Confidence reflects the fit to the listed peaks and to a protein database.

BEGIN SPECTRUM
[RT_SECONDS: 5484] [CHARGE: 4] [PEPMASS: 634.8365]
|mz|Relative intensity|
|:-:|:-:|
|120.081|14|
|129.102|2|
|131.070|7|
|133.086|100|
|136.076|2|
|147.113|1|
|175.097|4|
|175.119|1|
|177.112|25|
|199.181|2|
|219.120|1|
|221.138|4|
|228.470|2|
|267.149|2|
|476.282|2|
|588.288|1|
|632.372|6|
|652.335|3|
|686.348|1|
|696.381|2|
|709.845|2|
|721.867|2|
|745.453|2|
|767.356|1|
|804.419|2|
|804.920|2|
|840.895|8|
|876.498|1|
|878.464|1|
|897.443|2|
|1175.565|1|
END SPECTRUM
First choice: LGEVEDARGFTPVAFAMLGVTTVR 0.90
Explained intensity: 15%
Cleavages seen: 8 of 23
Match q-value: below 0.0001
Protein match: Rhomboid domain-containing protein 2 (RHBDD2, Q6NTF9)
Position in protein: 126-149
Organism: Homo sapiens
Observed mass: 2535.317 Da
Stretches of unproven order: L1-T11, P12-V13, F15-A16, G19-V20, T21-V23
Annotated peaks: 120.08 is immonium F, 175.12 is y1+, 476.28 is y4+, 588.29 is b11++, 632.37 is y6+, 686.35 is b13++, 721.87 is b14++, 745.45 is y7+, 876.50 is y8+, 1175.57 is b11+

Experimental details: Sample source (organism): Homo sapiens. Recorded for this sample: strain: HEK-293T; material: nuclear extract; extract: mNeonGreen-Trap immunoprecipitation. Protease for the digest: trypsin. Recorded with HCD fragmentation (instrument: Orbitrap Exploris 480).